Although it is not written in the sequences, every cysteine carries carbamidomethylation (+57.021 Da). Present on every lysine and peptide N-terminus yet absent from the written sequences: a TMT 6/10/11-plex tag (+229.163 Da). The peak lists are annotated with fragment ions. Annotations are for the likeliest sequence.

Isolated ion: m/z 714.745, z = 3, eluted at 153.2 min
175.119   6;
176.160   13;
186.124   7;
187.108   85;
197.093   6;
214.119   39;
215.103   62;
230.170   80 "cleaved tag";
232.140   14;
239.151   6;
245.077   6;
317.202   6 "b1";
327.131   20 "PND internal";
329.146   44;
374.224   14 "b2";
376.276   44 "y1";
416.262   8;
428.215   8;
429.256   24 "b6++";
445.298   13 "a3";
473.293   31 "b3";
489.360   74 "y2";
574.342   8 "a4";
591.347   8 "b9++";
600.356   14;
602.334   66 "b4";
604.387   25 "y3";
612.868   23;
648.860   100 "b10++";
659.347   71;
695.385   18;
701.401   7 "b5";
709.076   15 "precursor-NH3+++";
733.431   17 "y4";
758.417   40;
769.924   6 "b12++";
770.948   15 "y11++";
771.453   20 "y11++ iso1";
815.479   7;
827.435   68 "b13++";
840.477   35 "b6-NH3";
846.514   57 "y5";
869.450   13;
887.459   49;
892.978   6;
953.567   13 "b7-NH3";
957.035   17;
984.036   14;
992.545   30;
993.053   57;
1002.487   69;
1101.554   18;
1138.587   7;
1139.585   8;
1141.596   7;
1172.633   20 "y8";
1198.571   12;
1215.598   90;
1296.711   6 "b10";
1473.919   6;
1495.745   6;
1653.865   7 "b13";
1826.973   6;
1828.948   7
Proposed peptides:
- SGVEVRLPNDLEDLK (99%)
PTMs: only the fixed ones
Chemical formula: C88[13C]8H162N22[15N]2O30
Stretches of unproven order: P8-N9

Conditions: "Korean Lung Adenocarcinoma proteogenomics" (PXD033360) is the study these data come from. The sample was sourced from Homo sapiens. Sample details: material: lung tissue; clinical group: never-smoker lung adenocarcinoma without EGFR or ALK alteration; extract: tryptic peptides, high-pH reversed-phase fraction, global proteome; fraction: 13. Proteolysis: trypsin. Setup: Q Exactive, HCD.